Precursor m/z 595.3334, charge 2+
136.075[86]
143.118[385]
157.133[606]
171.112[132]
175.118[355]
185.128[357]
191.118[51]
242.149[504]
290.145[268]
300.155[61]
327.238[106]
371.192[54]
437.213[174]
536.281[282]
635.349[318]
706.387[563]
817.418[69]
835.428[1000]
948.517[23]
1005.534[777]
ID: ALGIEAVVFDR
Probability correct: 99%
PTMs: none
Share of listed intensity explained: 96%
Bonds covered: 9 of 10
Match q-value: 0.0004
Neutral mass: 1188.652 Da
Fragment matches:
175.12 → y1
290.15 → y2
437.21 → y3
536.28 → y4
635.35 → y5
706.39 → y6
835.43 → y7
948.52 → y8
1005.53 → y9
185.13 → b2
242.15 → b3
817.42 → y7-H2O
157.13 → a2
143.12 → int(LG-CO)
171.11 → int(LG)
300.16 → int(GIE)
371.19 → int(GIEA)

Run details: Sample conditions: organism: Homo sapiens (ancient); material: dental calculus; extract: demineralized, SP3 protein extraction. Digestion was done with trypsin. Acquired on Q Exactive.